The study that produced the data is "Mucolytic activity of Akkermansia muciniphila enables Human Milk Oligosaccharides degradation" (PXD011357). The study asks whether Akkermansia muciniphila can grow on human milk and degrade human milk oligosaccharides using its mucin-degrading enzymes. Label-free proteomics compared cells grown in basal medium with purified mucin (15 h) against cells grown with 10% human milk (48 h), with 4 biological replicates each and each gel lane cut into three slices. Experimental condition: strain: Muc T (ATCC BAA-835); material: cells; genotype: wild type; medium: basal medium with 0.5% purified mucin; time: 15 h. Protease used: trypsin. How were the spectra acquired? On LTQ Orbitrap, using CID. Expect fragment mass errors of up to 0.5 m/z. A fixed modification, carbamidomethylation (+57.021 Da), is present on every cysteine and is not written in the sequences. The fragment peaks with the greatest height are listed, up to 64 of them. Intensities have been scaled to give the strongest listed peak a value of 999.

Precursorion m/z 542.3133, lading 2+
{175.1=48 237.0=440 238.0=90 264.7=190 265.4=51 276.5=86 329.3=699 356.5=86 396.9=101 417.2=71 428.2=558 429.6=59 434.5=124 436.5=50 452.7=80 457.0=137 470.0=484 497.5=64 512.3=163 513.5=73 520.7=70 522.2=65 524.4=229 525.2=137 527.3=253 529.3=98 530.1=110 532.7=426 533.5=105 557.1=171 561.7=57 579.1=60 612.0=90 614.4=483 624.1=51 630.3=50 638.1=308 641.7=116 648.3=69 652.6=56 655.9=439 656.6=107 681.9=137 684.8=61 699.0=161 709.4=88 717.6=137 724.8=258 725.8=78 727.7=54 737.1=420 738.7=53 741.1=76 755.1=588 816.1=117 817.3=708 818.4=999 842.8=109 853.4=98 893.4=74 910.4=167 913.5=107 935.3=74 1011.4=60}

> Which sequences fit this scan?
#1 AVADLSVVPGR (99%)

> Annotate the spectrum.
175.1 -> y1 | 329.3 -> y3 | 428.2 -> y4 | 527.3 -> y5 | 614.4 -> y6 | 913.5 -> y9 | 457.0 -> y9^2 | 470.0 -> b5 | 557.1 -> b6 | 755.1 -> b8